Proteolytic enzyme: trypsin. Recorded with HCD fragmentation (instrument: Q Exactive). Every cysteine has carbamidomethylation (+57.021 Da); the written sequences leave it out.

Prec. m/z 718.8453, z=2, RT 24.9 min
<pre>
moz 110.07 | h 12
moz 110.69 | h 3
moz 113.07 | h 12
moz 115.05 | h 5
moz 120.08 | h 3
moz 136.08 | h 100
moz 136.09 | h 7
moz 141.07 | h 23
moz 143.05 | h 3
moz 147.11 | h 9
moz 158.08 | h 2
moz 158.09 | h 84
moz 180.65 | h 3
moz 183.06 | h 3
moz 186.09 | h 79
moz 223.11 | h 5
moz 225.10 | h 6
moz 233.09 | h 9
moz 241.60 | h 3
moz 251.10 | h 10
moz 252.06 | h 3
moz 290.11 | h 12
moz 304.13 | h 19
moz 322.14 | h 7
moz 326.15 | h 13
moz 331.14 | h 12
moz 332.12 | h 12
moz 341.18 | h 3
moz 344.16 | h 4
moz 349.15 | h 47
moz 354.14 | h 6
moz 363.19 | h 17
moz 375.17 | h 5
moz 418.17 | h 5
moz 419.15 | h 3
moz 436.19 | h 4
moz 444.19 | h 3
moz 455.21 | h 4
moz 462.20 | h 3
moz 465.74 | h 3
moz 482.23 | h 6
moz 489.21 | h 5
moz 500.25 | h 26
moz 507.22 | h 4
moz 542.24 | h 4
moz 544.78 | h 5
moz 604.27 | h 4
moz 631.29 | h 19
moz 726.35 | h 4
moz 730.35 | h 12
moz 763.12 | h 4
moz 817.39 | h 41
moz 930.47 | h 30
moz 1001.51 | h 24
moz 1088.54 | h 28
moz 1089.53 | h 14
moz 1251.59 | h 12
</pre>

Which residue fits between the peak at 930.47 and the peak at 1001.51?
The step is 71.04; alanine (A) has residue mass 71.04 and matches it.

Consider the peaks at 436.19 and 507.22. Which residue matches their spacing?
The spacing comes out at 71.03. That corresponds to alanine (A), residue mass 71.04.

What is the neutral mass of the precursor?
From (m/z − 1.00728) × 2 we get 1435.676 Da.

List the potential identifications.
NAYSALSVMHSEK - very strong, 99%

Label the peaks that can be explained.
110.07 (immonium H) | 136.08 (immonium Y) | 147.11 (y1) | 158.09 (a2) | 186.09 (b2) | 223.11 (int(YS-CO)) | 225.10 (int(HS)) | 233.09 (int(YS-H2O)) | 251.10 (int(YS)) | 304.13 (int(AYS-H2O)) | 322.14 (int(AYS)) | 331.14 (b3-H2O) | 332.12 (b3-NH3) | 349.15 (b3) | 354.14 (int(HSE)) | 363.19 (y3) | 418.17 (b4-H2O) | 419.15 (b4-NH3) | 436.19 (b4) | 455.21 (int(SVMH)) | 465.74 (y8 2+) | 482.23 (y4-H2O) | 489.21 (b5-H2O) | 500.25 (y4) | 507.22 (b5) | 544.78 (y10 2+) | 631.29 (y5) | 730.35 (y6) | 817.39 (y7) | 930.47 (y8) | 1001.51 (y9) | 1088.54 (y10) | 1251.59 (y11)

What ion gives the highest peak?
m/z 136.08 is immonium Y: the immonium ion of tyrosine.

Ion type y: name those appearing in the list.
y1, y3, y4, y5, y6, y7, y8, y9, y10 and y11.